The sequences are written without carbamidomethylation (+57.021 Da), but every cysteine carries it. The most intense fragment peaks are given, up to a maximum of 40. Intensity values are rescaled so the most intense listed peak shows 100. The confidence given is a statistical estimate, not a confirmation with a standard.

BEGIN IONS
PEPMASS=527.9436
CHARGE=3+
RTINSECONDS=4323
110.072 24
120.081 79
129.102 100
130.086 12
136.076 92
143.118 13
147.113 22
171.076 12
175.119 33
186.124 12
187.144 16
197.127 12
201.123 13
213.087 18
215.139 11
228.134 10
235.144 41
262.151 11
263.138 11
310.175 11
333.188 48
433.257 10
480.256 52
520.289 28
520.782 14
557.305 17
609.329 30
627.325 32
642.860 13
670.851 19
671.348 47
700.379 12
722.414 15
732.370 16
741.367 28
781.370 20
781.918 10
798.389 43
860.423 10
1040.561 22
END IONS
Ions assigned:
y1	175.119
y2	262.151
y3	333.188
y4	480.256
y5	627.325
y6	741.367
y7	798.389
b2	186.124
b7	557.305
b8	671.348
y7-17	781.370
int LN	228.134
imm F	120.081
Shortlist:
1) GKGSGGLNLGNFFASR	99%
Modifications: none
Theoretical neutral mass: 1580.8059 Da
Mass error: +1.9 ppm
Matched intensity: 42%
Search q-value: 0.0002
Source protein: Peptidyl-glycine alpha-amidating monooxygenase (PAM, P19021)
Residues: 915-930
Measured neutral mass: 1580.809 Da
Residues the ladder does not order: G1-K2, G3-L7

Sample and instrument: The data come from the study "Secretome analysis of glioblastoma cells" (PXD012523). The specimen is from Homo sapiens. Conditions of this sample: strain: LN308 glioblastoma cell line; material: conditioned medium (secretome); medium: serum-free DMEM; extract: ethanol-precipitated proteins, tryptic digest. For digestion, trypsin was used. The instrument was Q Exactive, and the fragmentation method was HCD.